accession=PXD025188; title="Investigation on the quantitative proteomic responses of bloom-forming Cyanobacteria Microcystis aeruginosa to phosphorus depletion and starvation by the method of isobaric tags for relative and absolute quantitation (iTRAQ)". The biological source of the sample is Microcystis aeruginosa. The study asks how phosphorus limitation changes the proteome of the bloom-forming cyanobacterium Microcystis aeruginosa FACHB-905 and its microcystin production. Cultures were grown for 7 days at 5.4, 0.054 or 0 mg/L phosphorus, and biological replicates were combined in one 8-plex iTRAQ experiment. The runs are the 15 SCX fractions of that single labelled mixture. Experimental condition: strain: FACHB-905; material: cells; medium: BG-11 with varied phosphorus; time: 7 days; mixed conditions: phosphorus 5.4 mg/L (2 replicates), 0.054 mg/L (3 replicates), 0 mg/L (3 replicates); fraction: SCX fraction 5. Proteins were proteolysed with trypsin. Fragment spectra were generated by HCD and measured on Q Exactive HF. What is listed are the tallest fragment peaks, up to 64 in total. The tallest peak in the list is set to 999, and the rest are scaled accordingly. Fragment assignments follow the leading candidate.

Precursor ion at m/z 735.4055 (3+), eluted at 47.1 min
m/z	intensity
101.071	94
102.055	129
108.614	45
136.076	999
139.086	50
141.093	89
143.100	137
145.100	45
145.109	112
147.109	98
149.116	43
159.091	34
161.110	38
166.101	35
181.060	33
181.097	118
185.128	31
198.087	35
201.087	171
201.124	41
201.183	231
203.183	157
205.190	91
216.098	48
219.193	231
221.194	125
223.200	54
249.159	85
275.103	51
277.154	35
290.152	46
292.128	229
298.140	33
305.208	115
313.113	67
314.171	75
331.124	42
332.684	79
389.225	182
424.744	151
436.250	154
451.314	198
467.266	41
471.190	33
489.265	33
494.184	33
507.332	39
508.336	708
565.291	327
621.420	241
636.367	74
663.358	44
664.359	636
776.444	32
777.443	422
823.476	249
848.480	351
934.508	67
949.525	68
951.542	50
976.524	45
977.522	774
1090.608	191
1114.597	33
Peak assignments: 451.314: y1 +K[iTRAQ8plex]; 508.336: y2 +G; 621.420: y3 +I; 823.476: y5 +SD; 951.542: y6 +Q; 1114.597: y7 +Y; 436.250: b1 +[iTRAQ8plex]-M; 565.291: b2 +E; 664.359: b3 +V; 777.443: b4 +I; 848.480: b5 +A; 977.522: b6 +E; 1090.608: b7 +I; 934.508: y6-17; 467.266: y6-18^2; 636.367: a3; 949.525: a6; 185.128: internal IA; 198.087: internal QS-18; 201.087: internal AE; 216.098: internal QS; 249.159: internal IY-28; 277.154: internal IY; 292.128: internal YQ; 313.113: internal QSD-18; 314.171: internal IAE; 331.124: internal QSD; 494.184: internal YQSD; 101.071: immonium Q; 102.055: immonium E; 136.076: immonium Y; 305.208: whole tag
Top hit: [iTRAQ8plex]-MEVIAEIYQSDIGK[iTRAQ8plex]
Probability correct: 99%
Modifications: an iTRAQ 8-plex tag on the N-terminus and an iTRAQ 8-plex tag on K14
Molecular formula: C84[13C]14H162N22[15N]2O30S
Theoretical neutral mass: 2203.2020 Da
Precursor error: -3.3 ppm
Protein match: ABC-transporter DevB family protein (MAE_21220, B0JFT9)
Protein positions: 338-351
Measured neutral mass: 2203.195 Da
Order taken from the database: S10-D11